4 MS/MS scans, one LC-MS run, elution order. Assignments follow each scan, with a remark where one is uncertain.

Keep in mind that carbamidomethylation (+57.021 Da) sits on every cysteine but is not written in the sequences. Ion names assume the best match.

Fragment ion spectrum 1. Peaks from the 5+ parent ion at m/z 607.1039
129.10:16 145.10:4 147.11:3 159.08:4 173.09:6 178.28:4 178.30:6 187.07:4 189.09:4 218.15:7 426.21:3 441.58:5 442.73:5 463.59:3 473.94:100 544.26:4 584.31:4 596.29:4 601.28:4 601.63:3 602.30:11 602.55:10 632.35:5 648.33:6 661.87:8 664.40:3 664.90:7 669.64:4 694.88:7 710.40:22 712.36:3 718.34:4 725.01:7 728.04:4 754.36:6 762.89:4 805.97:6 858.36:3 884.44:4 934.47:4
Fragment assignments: no ion series assigned
Peptide: none found

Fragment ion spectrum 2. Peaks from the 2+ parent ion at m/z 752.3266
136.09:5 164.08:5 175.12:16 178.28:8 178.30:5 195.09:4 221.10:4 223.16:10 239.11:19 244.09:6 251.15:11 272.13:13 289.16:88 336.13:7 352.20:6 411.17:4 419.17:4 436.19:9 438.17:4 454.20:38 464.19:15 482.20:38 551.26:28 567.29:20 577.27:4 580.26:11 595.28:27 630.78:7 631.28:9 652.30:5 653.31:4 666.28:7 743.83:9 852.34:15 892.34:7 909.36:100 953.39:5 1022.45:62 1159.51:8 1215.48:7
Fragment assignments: no ion series assigned
Peptide: no confident match

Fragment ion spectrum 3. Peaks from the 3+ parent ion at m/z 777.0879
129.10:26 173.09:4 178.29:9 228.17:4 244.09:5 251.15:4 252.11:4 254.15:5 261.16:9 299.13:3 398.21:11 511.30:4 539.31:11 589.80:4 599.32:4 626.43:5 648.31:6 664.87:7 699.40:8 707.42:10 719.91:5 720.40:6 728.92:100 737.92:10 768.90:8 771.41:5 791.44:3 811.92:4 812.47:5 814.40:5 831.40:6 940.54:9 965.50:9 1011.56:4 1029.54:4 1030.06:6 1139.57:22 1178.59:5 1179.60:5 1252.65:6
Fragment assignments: no ion series assigned
Peptide: no confident match

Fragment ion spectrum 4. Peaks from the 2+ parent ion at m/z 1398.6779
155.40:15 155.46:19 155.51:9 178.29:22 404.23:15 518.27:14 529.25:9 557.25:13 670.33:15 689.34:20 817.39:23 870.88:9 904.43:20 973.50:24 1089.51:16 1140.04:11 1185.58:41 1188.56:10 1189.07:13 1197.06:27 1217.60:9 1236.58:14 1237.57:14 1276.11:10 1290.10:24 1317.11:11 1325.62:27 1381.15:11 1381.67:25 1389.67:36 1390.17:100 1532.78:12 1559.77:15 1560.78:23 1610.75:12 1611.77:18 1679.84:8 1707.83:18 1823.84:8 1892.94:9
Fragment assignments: no ion series assigned
Peptide: no peptide assigned
Seems to contain ions of: SGAFGHLFRPDNFIFGQSGAGNNWAK/2 at m/z 1398.17, with y3 404.23, y4 518.27, b6 557.25, b7 670.33, y6 689.34, b8 817.39, y9 904.43, b9 973.50, y11 1089.51, b11 1185.58, y12 1236.58, b14 1559.77

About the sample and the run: The analysed material came from Mus musculus. Recorded for this sample: material: chromatoid body from testis; genotype: control (Smg6 floxed, Ngn3-Cre negative); extract: DDX4 immunoprecipitation (chromatoid body isolation). Proteins were cut into peptides with trypsin. Acquired on LTQ Orbitrap Elite with HCD.